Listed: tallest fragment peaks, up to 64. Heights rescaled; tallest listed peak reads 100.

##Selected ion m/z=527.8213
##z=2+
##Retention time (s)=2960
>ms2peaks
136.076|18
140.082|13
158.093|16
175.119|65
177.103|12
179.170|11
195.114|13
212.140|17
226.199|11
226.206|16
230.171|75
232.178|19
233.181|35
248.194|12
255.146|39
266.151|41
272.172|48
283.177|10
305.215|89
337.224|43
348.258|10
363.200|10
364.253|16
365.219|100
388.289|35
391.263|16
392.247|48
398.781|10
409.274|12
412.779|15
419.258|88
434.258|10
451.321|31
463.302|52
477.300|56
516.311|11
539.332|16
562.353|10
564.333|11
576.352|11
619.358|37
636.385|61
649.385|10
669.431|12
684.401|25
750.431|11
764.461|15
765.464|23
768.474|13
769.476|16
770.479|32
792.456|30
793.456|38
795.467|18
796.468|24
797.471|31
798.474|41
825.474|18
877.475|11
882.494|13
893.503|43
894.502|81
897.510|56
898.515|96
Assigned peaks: y1 175.119, y2 272.172, y5 539.332, y6 636.385, b1 419.258, b2 516.311, b4 684.401, y1-NH3 158.093, y2-NH3 255.146, y6-NH3 619.358, b5-H2O 765.464, a1 391.263, int. PPA 266.151, int. PPAV 365.219, intact tag 305.215
Rank 1: [+304.2071]-NPPAVPR [0.98]
Modified residues: a TMTpro tag on the N-terminus | Mass error: +2.3 ppm | Backbone bonds with an ion: 5 of 6 | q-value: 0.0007 | Taxon: Rattus norvegicus | Neutral mass: 1053.628 Da

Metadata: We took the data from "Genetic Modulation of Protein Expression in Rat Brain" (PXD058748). The sample was sourced from Rattus norvegicus. Sample details: material: whole brain. Digestion of the proteins employed trypsin. Measured on Orbitrap Fusion (HCD).